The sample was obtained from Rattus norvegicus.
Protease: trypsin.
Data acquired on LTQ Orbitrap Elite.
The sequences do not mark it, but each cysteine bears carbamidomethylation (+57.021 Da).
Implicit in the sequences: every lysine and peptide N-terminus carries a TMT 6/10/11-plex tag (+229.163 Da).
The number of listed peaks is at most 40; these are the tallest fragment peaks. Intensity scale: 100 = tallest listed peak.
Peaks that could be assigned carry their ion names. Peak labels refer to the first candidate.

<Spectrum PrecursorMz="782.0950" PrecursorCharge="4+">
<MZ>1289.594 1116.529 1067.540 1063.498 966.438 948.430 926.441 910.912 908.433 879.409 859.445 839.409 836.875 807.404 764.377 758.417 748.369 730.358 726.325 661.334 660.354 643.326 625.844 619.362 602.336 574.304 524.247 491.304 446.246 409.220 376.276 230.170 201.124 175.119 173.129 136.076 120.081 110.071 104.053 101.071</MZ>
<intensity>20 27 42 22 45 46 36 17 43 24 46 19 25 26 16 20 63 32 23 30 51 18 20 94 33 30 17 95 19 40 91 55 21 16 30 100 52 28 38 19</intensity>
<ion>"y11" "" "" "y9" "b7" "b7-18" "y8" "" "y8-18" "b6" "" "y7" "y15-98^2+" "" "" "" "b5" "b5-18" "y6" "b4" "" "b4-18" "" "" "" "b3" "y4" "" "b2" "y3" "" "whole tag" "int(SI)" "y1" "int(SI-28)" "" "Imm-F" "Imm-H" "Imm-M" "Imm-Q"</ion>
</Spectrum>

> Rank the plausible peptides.
  SEQSSMSIEFGQES(ph)PEHSLAMDFSR (prob. 0.99)

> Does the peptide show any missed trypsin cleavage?
None.

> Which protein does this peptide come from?
Microtubule-associated protein 1B (Map1b, P15205), residues 1633 to 1657.